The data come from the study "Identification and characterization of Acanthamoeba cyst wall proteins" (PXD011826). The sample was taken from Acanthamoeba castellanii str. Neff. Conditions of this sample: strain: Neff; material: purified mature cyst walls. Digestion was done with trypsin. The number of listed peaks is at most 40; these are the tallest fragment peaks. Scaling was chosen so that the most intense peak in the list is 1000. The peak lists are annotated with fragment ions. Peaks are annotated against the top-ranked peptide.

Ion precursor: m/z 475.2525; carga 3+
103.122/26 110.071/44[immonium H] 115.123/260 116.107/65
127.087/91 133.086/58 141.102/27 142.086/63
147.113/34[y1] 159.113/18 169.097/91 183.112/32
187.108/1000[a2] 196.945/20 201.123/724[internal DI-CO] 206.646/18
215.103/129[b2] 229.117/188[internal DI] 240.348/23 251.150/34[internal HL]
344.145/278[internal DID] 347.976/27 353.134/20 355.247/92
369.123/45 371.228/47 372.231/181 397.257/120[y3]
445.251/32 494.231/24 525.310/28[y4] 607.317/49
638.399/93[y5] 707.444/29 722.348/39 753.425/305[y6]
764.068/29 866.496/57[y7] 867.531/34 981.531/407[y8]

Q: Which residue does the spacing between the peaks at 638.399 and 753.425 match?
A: Observed difference: 115.026. Matching residue: aspartate (D). Residue mass: 115.027.

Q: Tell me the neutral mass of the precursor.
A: 1422.736 Da [(m/z − 1.00728) × 3].

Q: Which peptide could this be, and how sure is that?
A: {"DVDIDIDIQHLK": "99%"}